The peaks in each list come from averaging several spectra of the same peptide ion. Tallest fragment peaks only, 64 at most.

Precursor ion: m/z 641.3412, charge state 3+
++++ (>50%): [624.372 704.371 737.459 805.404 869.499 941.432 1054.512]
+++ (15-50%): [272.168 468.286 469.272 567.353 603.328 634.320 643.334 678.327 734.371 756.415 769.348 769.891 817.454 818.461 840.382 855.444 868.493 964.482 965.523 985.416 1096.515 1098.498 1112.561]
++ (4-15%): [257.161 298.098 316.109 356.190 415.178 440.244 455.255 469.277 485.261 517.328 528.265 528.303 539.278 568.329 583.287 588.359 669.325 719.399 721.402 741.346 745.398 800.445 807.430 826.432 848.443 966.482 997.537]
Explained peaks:
- y2 +PR, 272.168
- y5 +SHS, 583.287
- y7 +EG, 769.348
- y8 +A, 840.382
- y9 +T, 941.432
- y10 +L, 1054.512
- y12(2+) +NV, 634.320
- y14(2+) +LS, 734.371
- y15(2+) +A, 769.891
- y16(2+) +A, 805.404
- b6, 455.255
Assignment: AAAVAALSNVLTAEGSHSPR (99%)
Modifications: none; Theoretical neutral mass: 1921.0017 Da; Intensity explained: 29%; Bond coverage: 10 of 19; Order not shown by the fragments: A1-V4, L7-S8, N9-V10, E14-G15, S16-S18, P19-R20

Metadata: The biological source of the sample is Zea mays. Fragmented using CID.